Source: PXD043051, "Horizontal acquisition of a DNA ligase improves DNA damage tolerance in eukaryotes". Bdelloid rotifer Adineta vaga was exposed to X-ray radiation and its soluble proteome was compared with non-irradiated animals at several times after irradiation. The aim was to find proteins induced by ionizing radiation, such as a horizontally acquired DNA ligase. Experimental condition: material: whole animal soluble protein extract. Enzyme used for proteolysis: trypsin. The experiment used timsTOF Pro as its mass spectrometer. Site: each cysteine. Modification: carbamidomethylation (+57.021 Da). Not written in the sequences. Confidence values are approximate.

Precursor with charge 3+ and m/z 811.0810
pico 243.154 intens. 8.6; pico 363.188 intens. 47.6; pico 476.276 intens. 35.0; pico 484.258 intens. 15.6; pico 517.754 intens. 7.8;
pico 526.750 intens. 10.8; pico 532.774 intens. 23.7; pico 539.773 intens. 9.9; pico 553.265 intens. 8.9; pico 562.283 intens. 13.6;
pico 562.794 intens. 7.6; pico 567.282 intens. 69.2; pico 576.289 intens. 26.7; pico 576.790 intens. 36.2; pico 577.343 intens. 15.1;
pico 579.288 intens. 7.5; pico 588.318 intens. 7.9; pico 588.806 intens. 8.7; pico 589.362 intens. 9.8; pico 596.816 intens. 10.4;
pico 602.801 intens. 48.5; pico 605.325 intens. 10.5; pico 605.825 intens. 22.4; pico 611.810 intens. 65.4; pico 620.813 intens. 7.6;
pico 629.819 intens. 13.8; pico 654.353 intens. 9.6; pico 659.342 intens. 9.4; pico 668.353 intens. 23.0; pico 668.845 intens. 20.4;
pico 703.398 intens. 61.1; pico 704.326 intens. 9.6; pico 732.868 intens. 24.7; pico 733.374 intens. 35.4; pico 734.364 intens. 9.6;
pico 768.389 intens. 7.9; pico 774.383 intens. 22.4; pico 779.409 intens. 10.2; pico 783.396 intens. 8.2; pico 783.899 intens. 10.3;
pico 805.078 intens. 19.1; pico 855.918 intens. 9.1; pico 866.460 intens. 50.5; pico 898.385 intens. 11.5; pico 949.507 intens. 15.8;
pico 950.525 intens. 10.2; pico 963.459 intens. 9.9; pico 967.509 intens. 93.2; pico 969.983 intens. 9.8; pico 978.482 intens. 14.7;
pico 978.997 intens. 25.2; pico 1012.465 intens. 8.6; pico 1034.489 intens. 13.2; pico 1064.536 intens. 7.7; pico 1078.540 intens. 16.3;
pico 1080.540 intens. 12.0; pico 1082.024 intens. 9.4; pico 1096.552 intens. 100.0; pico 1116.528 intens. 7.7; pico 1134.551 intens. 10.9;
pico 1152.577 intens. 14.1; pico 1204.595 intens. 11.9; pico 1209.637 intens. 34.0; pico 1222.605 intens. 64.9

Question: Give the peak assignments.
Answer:
mz,ion
363.188,y3
476.276,y4
484.258,y8²⁺
532.774,b11²⁺
539.773,y9-H2O²⁺
567.282,b12-H2O²⁺
576.289,b12²⁺
576.790,b12²⁺+i
577.343,b6
589.362,y5
596.816,y10-NH3²⁺
602.801,b13-H2O²⁺
605.325,y10²⁺
611.810,b13²⁺
659.342,b14-H2O²⁺
668.353,b14²⁺
703.398,y6
732.868,b15²⁺
733.374,b15²⁺+i
774.383,b16-H2O²⁺
783.396,b16²⁺
783.899,b16²⁺+i
805.078,precursor-H2O³⁺
855.918,y15²⁺
866.460,y7
949.507,b10
967.509,y8
969.983,b19-NH3²⁺
978.482,b19²⁺
1064.536,b11
1078.540,b21²⁺
1096.552,y9
1134.551,b22-NH3²⁺
1204.595,b13-H2O
1209.637,y10
1222.605,b13

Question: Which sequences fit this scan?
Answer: VAVGIHGSDIDSAIETYNLLSEK
P(correct): 0.99

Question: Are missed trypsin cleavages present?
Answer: Zero missed sites.

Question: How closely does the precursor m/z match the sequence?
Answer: Referenced to the computed m/z of 811.0832, the error is -2.7 ppm.